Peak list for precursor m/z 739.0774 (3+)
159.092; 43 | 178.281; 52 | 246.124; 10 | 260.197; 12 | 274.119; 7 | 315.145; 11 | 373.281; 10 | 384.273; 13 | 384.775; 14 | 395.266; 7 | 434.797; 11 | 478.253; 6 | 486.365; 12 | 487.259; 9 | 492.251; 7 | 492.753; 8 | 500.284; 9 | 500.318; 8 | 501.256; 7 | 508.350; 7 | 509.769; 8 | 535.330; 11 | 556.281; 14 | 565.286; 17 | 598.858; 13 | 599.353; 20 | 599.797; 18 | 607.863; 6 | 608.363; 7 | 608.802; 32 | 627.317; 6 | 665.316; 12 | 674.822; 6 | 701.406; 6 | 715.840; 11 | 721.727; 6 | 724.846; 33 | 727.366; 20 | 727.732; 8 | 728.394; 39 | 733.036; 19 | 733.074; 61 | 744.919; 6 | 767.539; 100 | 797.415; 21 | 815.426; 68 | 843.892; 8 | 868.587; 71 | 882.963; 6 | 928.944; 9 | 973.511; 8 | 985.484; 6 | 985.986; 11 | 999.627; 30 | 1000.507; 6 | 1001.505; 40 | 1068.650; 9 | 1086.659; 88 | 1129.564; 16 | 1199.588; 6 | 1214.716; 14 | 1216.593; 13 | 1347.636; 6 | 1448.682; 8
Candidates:
* TREIVESWQSMTPALLLLK, probability 0.99
Modified residues: none
Elemental formula: C100H167N25O29S
Matched intensity: 80%
Backbone bonds with an ion: 12 of 18
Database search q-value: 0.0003
Protein match: Uncharacterized protein YccF (yccF, O34478)
Residues: 115-133
Protein's organism: Bacillus subtilis
Fragment matches: 159.09 imm W, 246.12 int(SW-CO), 260.20 y2, 274.12 int(SW), 315.15 int(WQ), 373.28 y3, 384.27 y7++, 395.27 int(PALL), 434.80 y8++, 486.37 y4, 492.25 b8-H2O++, 492.75 b8-H2O++ iso1, 500.28 b4, 500.32 y9++, 501.26 b8++, 508.35 int(PALLL), 556.28 b9-H2O++, 565.29 b9++, 598.86 y11-H2O++, 599.35 b5, 599.80 b10-H2O++, 607.86 y11++, 608.36 y11++ iso1, 608.80 b10++, 665.32 b11-H2O++, 715.84 b12-H2O++, 724.85 b12++, 728.39 b6, 733.07 parent-H2O+++, 767.54 y7, 797.42 b7-H2O, 815.43 b7, 868.59 y8, 973.51 a8, 999.63 y9, 1001.51 b8, 1068.65 y10-H2O, 1086.66 y10, 1129.56 b9, 1214.72 y11, 1216.59 b10, 1347.64 b11, 1448.68 b12

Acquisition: This one is from Bacillus subtilis subsp. subtilis str. 168. The sample: strain: 168; material: cells, soluble proteome; treatment: in-cell crosslinking with DSSO; extract: crosslinked peptides enriched by cation exchange and size exclusion chromatography. Protein digestion was performed with trypsin. Instrument | Orbitrap Fusion Lumos.